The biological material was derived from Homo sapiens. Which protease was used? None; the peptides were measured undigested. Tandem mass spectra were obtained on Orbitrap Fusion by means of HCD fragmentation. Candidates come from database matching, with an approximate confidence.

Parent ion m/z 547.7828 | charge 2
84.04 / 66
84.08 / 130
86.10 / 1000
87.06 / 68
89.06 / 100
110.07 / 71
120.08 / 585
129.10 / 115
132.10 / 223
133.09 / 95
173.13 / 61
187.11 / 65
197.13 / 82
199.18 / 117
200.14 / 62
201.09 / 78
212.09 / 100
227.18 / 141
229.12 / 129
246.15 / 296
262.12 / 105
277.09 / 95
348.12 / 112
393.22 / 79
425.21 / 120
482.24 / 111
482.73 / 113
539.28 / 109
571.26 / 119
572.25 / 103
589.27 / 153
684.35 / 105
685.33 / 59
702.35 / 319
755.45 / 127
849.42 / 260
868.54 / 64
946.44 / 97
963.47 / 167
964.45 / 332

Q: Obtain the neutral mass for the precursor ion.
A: 1093.551 Da, obtained as 2 × (m/z − 1.00728).

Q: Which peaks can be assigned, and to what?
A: {"y1": 132.10, "y2": 246.15, "y3": 393.22, "b5": 589.27, "b6": 702.35, "b7": 849.42, "b8": 963.47, "y2-NH3": 229.12, "b5-H2O": 571.26, "b5-NH3": 572.25, "b6-H2O": 684.35, "b6-NH3": 685.33, "b8-NH3": 946.44, "prec-NH3++": 539.28, "int. AE": 201.09, "int. FN": 262.12, "int. EM(+15.99)": 277.09, "int. AEM(+15.99)": 348.12, "Imm-E-H2O": 84.04, "Imm-L/I": 86.10, "Imm-N": 87.06, "Imm-F": 120.08}

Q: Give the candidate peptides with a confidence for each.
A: {"QLAEM(+15.99)IFNL": 0.99}

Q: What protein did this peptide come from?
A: Signal transducer and activator of transcription 2 (STAT2, P52630), residues 103 to 111.

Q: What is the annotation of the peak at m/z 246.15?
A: Identity of m/z 246.15: y2 - the last 2 residues (NL), charge 1+.

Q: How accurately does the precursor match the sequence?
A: The calculated m/z equals 547.7812; accordingly, the error equals +3.0 ppm.